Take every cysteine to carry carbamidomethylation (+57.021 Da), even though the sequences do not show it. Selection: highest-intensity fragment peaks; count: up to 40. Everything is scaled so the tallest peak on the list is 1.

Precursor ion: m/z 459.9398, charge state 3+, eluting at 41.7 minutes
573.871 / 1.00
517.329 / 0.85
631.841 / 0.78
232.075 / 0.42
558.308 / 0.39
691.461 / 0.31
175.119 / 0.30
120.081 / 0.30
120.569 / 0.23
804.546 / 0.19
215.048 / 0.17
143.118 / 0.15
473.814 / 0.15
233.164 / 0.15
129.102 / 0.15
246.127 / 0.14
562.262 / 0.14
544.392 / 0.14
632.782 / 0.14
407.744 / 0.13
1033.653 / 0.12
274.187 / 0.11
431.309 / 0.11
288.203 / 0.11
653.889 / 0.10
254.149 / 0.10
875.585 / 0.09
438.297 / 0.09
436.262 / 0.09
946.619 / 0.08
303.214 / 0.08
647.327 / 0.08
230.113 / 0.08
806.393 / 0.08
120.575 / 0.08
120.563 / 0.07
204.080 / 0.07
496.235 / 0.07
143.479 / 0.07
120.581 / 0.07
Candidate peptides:
  ACISAALFIKKR - secure, 99%
Mods: only the fixed ones | Calculated mass: 1376.7962 Da | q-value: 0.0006 | Organism: Caenorhabditis elegans
Assigned peaks:
* 175.119 = y1 +R
* 303.214 = y2 +K
* 431.309 = y3 +K
* 544.392 = y4 +I
* 691.461 = y5 +F
* 804.546 = y6 +L
* 875.585 = y7 +A
* 438.297 = y7++
* 946.619 = y8 +A
* 473.814 = y8++
* 1033.653 = y9 +S
* 517.329 = y9++
* 573.871 = y10++ +I
* 653.889 = y11++ +C
* 436.262 = y11+++
* 232.075 = b2 +AC
* 204.080 = a2
* 230.113 = internal-SAA
* 120.081 = imm(F)

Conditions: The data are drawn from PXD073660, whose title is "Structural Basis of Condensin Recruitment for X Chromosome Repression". The sample originates from Caenorhabditis elegans. The protease used was trypsin. Tandem mass spectra were obtained on Orbitrap Ascend.